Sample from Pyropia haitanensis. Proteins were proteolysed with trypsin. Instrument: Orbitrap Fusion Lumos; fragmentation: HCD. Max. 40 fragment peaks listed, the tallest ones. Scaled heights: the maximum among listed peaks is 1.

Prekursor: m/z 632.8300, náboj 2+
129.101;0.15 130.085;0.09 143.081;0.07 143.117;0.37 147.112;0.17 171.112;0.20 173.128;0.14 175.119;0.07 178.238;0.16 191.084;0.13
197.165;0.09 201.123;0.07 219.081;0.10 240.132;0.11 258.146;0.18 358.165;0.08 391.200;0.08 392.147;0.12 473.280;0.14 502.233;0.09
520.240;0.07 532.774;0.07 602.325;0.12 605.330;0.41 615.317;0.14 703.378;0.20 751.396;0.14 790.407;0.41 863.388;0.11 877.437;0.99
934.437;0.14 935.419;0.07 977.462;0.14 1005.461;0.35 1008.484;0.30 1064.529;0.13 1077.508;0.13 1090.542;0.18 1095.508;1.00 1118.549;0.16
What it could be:
- SLGQQPTEAALK with a sodium ion in place of a proton (+21.982 Da); the site is not settled	0.90
Protein match: Uncharacterized protein (I4F81_002976, A0ACC3BR62) | Position in protein: 42-53 | Measured neutral mass: 1263.645 Da
Interpreted peaks:
147.112	y1
751.396	y7
1064.529	y10
532.774	y10 2+
201.123	b2
258.146	b3
863.388	b8
934.437	b9
1005.461	b10
1118.549	b11
129.101	y1-H2O
130.085	y1-NH3
240.132	b3-H2O
173.128	a2
977.462	a10